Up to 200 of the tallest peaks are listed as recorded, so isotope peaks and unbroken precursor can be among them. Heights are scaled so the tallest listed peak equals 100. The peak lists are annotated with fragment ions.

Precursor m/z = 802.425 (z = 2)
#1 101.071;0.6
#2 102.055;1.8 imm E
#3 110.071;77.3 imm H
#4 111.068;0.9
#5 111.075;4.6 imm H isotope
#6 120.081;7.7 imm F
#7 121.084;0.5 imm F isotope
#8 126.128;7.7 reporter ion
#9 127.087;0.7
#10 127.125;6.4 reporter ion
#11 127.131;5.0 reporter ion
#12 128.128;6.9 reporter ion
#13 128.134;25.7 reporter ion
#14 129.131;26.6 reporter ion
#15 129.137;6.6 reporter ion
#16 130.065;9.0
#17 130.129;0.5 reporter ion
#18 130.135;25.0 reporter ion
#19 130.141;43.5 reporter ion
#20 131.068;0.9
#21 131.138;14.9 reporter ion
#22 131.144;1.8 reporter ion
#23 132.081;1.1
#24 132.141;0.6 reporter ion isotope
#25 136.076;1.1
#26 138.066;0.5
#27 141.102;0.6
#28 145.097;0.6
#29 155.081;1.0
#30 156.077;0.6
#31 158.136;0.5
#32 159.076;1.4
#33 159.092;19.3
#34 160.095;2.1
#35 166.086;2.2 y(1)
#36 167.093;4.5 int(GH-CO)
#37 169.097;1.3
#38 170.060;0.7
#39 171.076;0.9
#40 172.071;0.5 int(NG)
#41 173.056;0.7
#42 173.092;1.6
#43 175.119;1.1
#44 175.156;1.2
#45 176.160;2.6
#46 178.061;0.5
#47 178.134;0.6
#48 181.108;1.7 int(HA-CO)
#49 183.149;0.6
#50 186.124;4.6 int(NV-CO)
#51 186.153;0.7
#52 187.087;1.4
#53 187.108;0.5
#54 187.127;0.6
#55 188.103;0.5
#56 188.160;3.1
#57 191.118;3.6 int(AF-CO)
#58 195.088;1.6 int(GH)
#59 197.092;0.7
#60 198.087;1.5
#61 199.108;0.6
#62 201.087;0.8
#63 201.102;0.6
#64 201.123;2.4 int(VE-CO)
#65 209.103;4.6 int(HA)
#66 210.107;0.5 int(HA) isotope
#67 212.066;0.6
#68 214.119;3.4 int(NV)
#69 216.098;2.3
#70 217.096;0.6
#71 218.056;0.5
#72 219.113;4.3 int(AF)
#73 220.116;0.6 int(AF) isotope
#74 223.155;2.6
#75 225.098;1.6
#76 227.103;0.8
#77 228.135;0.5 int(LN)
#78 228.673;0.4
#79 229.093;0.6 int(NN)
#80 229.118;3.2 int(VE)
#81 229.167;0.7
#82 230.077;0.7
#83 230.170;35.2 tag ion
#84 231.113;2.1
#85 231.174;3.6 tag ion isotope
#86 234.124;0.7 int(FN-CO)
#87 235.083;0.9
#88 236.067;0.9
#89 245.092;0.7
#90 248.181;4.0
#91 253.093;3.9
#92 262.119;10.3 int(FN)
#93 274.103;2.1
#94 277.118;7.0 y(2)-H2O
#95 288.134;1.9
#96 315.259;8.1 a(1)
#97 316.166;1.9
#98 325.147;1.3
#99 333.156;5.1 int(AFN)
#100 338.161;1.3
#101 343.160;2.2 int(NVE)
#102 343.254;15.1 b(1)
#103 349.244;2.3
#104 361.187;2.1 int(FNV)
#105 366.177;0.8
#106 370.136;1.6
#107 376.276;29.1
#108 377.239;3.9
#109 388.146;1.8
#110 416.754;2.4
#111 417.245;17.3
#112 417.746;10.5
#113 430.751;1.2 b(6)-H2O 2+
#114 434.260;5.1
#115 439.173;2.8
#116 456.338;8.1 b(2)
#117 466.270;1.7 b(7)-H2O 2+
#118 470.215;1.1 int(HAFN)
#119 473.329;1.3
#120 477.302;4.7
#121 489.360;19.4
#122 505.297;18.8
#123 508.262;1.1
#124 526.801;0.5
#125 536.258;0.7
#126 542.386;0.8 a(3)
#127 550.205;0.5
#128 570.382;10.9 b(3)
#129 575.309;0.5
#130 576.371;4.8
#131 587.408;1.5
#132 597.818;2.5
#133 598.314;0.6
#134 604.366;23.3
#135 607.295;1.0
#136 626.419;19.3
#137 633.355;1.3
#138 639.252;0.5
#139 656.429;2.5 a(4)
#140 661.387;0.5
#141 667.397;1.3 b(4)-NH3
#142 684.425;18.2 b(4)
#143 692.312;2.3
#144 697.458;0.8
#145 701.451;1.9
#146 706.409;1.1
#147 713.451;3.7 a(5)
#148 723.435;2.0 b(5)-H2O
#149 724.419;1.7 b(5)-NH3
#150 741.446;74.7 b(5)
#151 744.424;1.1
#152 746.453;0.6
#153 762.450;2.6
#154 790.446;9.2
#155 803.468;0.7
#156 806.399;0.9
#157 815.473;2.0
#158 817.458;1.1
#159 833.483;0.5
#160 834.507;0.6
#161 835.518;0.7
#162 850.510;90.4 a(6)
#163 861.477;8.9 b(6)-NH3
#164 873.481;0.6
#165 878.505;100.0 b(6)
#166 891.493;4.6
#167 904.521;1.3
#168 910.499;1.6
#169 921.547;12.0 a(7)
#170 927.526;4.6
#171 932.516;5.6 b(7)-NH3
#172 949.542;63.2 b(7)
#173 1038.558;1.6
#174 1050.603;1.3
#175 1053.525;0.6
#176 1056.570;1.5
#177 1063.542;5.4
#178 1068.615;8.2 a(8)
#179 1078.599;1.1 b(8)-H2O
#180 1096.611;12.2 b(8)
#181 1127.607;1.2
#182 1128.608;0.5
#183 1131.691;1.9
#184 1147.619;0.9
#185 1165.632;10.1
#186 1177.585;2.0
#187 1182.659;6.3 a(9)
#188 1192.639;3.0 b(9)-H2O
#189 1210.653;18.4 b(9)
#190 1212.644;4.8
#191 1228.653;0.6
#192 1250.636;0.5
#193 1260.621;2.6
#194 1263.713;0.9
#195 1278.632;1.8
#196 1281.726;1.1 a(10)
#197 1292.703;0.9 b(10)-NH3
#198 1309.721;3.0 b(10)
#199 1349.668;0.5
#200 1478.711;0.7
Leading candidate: [TMT6plex]-ILNNGHAFNVEF (very high)
Modified residues: a TMT 6/10/11-plex tag on the N-terminus
Molecular formula: C71[13C]4H111N18[15N]O20
Share of listed intensity explained: 71%
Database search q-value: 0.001
Specificity: one end was not made by the enzyme
Order not shown by the fragments: none

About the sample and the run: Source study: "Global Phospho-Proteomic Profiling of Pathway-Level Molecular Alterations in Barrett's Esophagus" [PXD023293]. The sample is from Homo sapiens. Experimental condition: material: esophageal biopsy; multiplexed: Barrett's esophagus, paired adjacent normal and non-Barrett's control biopsies. The proteins were cleaved with trypsin. Instrument of acquisition: Q Exactive HF-X. Processing: isotope clusters collapsed and converted to charge 1; other peaks left as measured.